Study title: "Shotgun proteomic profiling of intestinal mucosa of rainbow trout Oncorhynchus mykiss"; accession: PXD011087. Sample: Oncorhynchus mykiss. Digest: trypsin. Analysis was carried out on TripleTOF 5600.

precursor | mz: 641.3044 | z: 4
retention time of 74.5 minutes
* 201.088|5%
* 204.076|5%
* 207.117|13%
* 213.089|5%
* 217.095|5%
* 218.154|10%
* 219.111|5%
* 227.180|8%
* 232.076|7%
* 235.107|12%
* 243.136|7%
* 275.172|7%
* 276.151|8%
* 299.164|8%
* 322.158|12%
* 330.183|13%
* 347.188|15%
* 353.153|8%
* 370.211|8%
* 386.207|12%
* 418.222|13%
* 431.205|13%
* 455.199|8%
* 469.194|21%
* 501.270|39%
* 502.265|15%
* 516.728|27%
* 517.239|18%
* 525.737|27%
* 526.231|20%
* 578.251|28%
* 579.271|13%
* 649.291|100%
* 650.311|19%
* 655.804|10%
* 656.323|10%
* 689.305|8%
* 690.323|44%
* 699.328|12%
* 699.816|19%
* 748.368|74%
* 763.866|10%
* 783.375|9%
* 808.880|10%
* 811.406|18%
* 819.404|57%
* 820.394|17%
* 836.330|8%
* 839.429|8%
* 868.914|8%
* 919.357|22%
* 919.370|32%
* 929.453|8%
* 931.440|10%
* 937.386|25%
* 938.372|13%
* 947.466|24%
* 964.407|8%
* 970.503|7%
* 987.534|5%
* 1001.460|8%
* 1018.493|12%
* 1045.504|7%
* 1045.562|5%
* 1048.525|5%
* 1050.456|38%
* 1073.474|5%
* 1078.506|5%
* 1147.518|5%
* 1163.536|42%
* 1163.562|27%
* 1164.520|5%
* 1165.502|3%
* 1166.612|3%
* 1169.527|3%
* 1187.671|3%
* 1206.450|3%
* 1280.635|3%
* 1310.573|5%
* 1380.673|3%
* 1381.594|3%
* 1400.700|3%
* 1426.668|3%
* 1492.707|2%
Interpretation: HGVHC(cam)NMTLLFSFAQAVAC(cam)AEAK - 99%
Molecular formula: C111H172N32O32S3; Precursor mass error: -3.6 ppm; Matched intensity: 57%; Bond coverage: 16 of 22; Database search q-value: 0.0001; Precursor neutral mass: 2561.188 Da; Stretches of unproven order: H1-N6, A22-K23
Peaks accounted for:
201.09 int. AE
218.15 y2
232.08 int. AC(cam)
235.11 int. FS
276.15 b3-H2O
347.19 y3
353.15 b6 2+
370.21 int. AQAV
418.22 y4
469.19 b8 2+
516.73 b9-H2O 2+
525.74 b9 2+
578.25 y5
649.29 y6
655.80 b11 2+
690.32 b12-H2O 2+
699.33 b12 2+
748.37 y7
763.87 b13-H2O 2+
819.40 y8
836.33 b7
919.37 b8-H2O
929.45 y17 2+
937.39 b8
947.47 y9
1001.46 y10-NH3
1018.49 y10
1050.46 b9
1163.54 b10
1164.52 b21-NH3 2+